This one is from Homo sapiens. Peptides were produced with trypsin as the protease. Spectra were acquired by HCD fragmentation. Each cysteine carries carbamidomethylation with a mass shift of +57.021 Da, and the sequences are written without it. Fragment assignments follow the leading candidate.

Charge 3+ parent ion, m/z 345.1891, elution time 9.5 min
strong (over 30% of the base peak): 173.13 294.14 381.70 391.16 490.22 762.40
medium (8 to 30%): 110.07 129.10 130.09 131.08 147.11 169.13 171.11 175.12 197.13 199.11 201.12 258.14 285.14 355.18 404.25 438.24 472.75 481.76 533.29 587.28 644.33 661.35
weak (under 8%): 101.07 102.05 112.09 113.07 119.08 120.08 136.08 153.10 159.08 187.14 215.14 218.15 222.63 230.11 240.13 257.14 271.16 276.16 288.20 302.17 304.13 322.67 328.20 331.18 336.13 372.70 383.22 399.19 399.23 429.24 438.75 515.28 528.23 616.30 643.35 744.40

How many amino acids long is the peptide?
It has 9 residues.

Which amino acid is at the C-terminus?
Lysine (K).

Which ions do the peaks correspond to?
147.11 = y_1 | 276.16 = y_2 | 404.25 = y_3 | 533.29 = y_4 | 661.35 = y_5 | 331.18 = y_5++ | 762.40 = y_6 | 381.70 = y_6++ | 438.24 = y_7++ | 481.76 = y_8++ | 159.08 = b_2 | 129.10 = y_1-H2O | 130.09 = y_1-NH3 | 258.14 = y_2-H2O | 515.28 = y_4-H2O | 643.35 = y_5-H2O | 644.33 = y_5-NH3 | 322.67 = y_5-NH3++ | 372.70 = y_6-H2O++ | 429.24 = y_7-H2O++ | 472.75 = y_8-H2O++ | 131.08 = a_2 | 101.07 = imm. Q | 102.05 = imm. E

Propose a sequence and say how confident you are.
ASLTQEKEK (99%)

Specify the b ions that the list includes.
b2.

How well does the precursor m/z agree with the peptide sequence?
The error is +0.3 ppm, given a calculated m/z of 345.1890.